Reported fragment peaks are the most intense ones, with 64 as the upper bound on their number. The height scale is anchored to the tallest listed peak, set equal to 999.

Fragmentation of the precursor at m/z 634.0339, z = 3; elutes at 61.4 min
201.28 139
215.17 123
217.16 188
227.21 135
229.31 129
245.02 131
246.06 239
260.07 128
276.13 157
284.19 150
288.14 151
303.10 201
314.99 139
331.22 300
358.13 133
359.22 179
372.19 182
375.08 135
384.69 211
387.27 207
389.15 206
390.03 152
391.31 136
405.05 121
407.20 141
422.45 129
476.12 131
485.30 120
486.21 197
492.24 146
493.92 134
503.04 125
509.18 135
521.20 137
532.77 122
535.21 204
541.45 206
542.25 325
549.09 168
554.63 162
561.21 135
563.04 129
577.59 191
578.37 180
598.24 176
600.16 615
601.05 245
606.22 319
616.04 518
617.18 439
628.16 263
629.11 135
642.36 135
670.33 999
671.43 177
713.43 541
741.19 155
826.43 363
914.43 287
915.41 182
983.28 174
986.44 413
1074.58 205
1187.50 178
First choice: RILTGEPFC[Carbamidomethyl]LINVVLR
ID confidence: secure
Mods: carbamidomethylation on C9
Calculated monoisotopic mass: 1899.0764 Da
Mass error: +1.8 ppm
Bond coverage: 9 of 15
Protein's organism: Bacillus subtilis
Residues whose order the peaks leave open: R1-G5, P7-F8, L15-R16
Assignments:
201.28 139 none
215.17 123 none
217.16 188 none
227.21 135 none
229.31 129 none
245.02 131 none
246.06 239 none
260.07 128 none
276.13 157 none
284.19 150 none
288.14 151 y2
303.10 201 none
314.99 139 none
331.22 300 none
358.13 133 none
359.22 179 none
372.19 182 none
375.08 135 none
384.69 211 none
387.27 207 y3
389.15 206 none
390.03 152 none
391.31 136 none
405.05 121 none
407.20 141 none
422.45 129 none
476.12 131 none
485.30 120 none
486.21 197 y4
492.24 146 none
493.92 134 y8++
503.04 125 none
509.18 135 none
521.20 137 none
532.77 122 none
535.21 204 none
541.45 206 b5
542.25 325 none
549.09 168 none
554.63 162 none
561.21 135 none
563.04 129 none
577.59 191 none
578.37 180 none
598.24 176 none
600.16 615 y5
601.05 245 y5 13C
606.22 319 none
616.04 518 y10++
617.18 439 none
628.16 263 parent-H2O+++
629.11 135 none
642.36 135 none
670.33 999 b6
671.43 177 b6 13C
713.43 541 y6
741.19 155 none
826.43 363 y7
914.43 287 b8
915.41 182 b8 13C
983.28 174 none
986.44 413 y8
1074.58 205 b9
1187.50 178 b10

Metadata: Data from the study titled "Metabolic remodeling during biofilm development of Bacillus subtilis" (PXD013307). The material is from Bacillus subtilis subsp. subtilis NCIB 3610 = ATCC 6051 = DSM 10. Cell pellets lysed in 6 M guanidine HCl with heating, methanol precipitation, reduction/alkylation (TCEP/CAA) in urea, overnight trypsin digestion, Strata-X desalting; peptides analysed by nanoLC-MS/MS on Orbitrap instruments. Proteins were digested with trypsin. The peptide ions were fragmented by HCD. Expect fragment mass errors of up to 0.5 m/z.